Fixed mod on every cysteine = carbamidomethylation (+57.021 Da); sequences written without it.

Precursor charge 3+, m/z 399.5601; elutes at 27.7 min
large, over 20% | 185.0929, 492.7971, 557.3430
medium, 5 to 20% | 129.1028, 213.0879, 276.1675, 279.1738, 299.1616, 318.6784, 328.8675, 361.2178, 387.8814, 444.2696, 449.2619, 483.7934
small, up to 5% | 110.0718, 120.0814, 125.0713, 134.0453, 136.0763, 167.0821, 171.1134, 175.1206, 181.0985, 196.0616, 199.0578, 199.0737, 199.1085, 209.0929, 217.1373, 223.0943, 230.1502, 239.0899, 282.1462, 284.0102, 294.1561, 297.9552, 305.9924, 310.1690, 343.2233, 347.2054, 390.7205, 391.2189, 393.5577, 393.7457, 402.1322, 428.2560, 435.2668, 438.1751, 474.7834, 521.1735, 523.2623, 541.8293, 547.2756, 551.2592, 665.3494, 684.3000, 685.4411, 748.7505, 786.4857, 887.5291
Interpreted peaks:
| m/z | ion |
|---|---|
| 175.1206 | y1 +R |
| 347.2054 | y3 +TA |
| 557.3430 | y5 +PL |
| 279.1738 | y5²⁺ |
| 685.4411 | y6 +K |
| 343.2233 | y6²⁺ |
| 786.4857 | y7 +T |
| 393.7457 | y7²⁺ |
| 887.5291 | y8 +T |
| 444.2696 | y8²⁺ |
| 492.7971 | y9²⁺ +P |
| 328.8675 | y9³⁺ |
| 361.2178 | y10³⁺ +P |
| 213.0879 | b2 +DP |
| 435.2668 | y8-H2O²⁺ |
| 483.7934 | y9-H2O²⁺ |
| 185.0929 | a2 |
| 282.1462 | a3 |
| 393.5577 | prec-H2O³⁺ |
| 171.1134 | int(PT-CO) |
| 181.0985 | int(PT-H2O) |
| 199.1085 | int(PT) |
| 230.1502 | int(TK) |
Candidates, best first: {"DPPTTKPLTAR": "99%"}
Molecular formula: C52H89N15O17
Mass error: +2.0 ppm
Organism: Homo sapiens
Residues the ladder does not order: P7-L8, T9-A10

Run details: In terms of species, the sample is from Homo sapiens. Fragmentation used: HCD.